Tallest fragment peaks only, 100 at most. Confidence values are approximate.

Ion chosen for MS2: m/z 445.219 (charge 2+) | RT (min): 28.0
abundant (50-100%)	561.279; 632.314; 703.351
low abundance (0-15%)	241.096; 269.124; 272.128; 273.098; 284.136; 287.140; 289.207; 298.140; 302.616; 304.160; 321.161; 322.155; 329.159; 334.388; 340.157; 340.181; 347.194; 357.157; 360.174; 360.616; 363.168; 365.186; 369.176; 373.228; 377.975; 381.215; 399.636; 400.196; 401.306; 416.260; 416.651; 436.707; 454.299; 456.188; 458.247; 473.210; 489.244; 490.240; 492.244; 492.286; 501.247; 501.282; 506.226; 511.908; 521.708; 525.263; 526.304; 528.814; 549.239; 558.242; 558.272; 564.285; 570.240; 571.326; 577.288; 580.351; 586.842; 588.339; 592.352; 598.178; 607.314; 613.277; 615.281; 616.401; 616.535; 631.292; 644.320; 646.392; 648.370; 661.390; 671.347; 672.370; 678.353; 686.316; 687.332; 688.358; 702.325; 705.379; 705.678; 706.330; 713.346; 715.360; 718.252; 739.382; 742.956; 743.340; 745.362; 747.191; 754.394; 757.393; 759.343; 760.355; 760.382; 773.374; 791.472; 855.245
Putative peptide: WAAAWER, 0.99
Modified residues: none; Formula: C42H56N12O10; Intensity explained: 43%; Bonds covered: 5 of 6; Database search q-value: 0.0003; Organism: Caulobacter vibrioides; Order not fixed by the main ion series: E6-R7
Annotated peaks: 304.160 [y2]; 329.159 [b3]; 400.196 [b4]; 436.707 [parent-NH3 2+]; 473.210 [y3-NH3]; 490.240 [y3]; 561.279 [y4]; 615.281 [y5-NH3]; 632.314 [y5]; 703.351 [y6]

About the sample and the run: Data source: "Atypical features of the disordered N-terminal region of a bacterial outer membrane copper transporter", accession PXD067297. Sample source (organism): Caulobacter vibrioides NA1000. Cleavage enzyme: trypsin. What were the spectra measured on? timsTOF Pro.